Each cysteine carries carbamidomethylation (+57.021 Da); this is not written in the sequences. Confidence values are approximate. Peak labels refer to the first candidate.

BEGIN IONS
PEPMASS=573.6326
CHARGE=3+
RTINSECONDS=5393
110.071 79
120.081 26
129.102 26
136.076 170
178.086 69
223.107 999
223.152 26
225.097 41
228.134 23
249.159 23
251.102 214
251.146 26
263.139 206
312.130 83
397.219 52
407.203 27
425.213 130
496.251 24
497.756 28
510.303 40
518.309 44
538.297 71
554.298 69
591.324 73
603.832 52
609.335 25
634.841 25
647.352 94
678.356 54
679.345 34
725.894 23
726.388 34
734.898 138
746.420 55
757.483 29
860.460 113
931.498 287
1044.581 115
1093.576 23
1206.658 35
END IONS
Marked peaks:
ion	m/z
imm(H)	110.071
imm(F)	120.081
imm(Y)	136.076
a2	223.107
SH internal	225.097
b2	251.102
y4-NH3^2	251.146
y2	263.139
SSH internal	312.130
LSSH internal	425.213
y4	518.309
y10^2	591.324
y11^2	634.841
y5	647.352
y12^2	678.356
b12^2	679.345
y13-H2O^2	725.894
y13-NH3^2	726.388
y13^2	734.898
y6	746.420
y7	860.460
y8	931.498
y9	1044.581
Possible peptides:
- SYLSSHIANVERVPF - almost certain
PTMs: none
Elemental formula: C78H119N21O23
Monoisotopic mass: 1717.8788 Da
Share of listed intensity explained: 83%
Bond coverage: 12 of 14
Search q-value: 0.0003
Residues whose order the peaks leave open: S1-Y2, P14-F15

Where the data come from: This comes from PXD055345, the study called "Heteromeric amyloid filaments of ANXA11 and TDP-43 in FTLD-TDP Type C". The sample under study is from Homo sapiens. Experimental condition: material: prefrontal cortex, sarkosyl-insoluble filament extract; clinical group: FTLD-TDP type C; extract: sarkosyl-insoluble, chymotrypsin digest; fraction: 1. Protein digestion was performed with chymotrypsin. MS2 spectra: HCD, acquired on Q Exactive Plus.